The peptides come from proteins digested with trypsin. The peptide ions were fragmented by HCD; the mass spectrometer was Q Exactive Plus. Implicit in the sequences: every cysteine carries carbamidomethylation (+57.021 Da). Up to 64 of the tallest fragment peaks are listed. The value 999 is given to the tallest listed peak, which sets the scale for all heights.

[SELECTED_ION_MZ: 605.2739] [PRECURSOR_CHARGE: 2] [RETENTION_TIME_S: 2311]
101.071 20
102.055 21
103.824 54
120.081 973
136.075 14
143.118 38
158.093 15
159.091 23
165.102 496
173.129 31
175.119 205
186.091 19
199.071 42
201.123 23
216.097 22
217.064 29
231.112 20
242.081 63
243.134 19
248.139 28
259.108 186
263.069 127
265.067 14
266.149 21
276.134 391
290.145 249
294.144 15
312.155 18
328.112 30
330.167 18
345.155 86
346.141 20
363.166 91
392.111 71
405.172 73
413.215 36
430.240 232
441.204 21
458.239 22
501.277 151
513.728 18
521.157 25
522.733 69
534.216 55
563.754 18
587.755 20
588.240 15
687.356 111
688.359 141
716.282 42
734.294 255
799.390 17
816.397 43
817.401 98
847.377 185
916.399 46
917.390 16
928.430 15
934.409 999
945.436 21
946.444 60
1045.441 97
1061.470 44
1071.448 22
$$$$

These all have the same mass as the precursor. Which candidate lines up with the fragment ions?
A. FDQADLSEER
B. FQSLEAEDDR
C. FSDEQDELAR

B, which is FQSLEAEDDR.

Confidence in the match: 99%
Annotated peaks: immonium Q 101.071; immonium E 102.055; immonium F 120.081; y(1)-NH3 158.093; internal SL-CO 173.129; y(1) 175.119; internal SL 201.123; internal QS 216.097; internal LE 243.134; a(2) 248.139; b(2)-NH3 259.108; b(2) 276.134; y(2) 290.145; internal SLE-H2O 312.155; internal SLE 330.167; b(3)-H2O 345.155; b(3)-NH3 346.141; b(3) 363.166; y(3) 405.172; b(4)-H2O 458.239; y(9)-H2O^2 522.733; y(4) 534.216; y(6)-H2O 716.282; y(6) 734.294; y(7) 847.377; y(8)-H2O 916.399; y(8)-NH3 917.390; y(8) 934.409; y(9)-NH3 1045.441
Apparently also in the isolation window: M(ox)DEEWAPASR (2+), giving b(2) 263.069; b(3) 392.111; y(4) 430.240; y(5) 501.277; b(4) 521.157; y(6) 687.356; y(7) 816.397; y(8) 945.436